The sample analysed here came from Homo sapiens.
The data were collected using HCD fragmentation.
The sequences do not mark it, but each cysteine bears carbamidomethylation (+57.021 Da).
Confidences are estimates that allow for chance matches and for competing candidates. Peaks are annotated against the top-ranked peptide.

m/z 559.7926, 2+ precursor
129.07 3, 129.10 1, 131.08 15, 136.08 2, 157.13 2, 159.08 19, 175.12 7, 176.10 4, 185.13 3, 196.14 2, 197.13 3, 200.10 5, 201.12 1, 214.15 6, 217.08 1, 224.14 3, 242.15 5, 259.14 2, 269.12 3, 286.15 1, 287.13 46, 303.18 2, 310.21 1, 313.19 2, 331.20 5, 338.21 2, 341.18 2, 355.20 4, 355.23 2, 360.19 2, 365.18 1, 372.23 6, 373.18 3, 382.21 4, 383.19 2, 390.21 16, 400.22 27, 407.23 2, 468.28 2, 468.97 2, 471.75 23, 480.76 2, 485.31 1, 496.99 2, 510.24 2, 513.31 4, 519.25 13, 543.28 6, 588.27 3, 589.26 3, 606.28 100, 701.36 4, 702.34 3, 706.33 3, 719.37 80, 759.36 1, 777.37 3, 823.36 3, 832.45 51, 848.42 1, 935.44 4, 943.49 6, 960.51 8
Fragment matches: 175.12 is y1, 303.18 is y2, 390.21 is y3, 519.25 is y4, 606.28 is y5, 719.37 is y6, 360.19 is y6++, 832.45 is y7, 960.51 is y8, 480.76 is y8++, 159.08 is b2, 287.13 is b3, 400.22 is b4, 513.31 is b5, 286.15 is y2-NH3, 373.18 is y3-NH3, 588.27 is y5-H2O, 589.26 is y5-NH3, 701.36 is y6-H2O, 702.34 is y6-NH3, 943.49 is y8-NH3, 471.75 is y8-H2O++, 269.12 is b3-H2O, 382.21 is b4-H2O, 383.19 is b4-NH3, 131.08 is a2, 259.14 is a3, 372.23 is a4, 485.31 is a5, 200.10 is internal AQ, 201.12 is internal IS, 214.15 is internal QL-CO, 217.08 is internal SE, 242.15 is internal QL, 313.19 is internal AQL, 355.23 is internal QLI
Best hit: SAQLISESQR
Probability correct: 99%
Competing matches: none
Modified residues: none | Molecular formula: C45H79N15O18 | Calculated mass: 1117.5728 Da | Share of listed intensity explained: 87% | Bond coverage: 8 of 9 | Protein: Zinc finger matrin-type protein 4 (ZMAT4, Q9H898) | Neutral mass: 1117.571 Da | Stretches of unproven order: S1-A2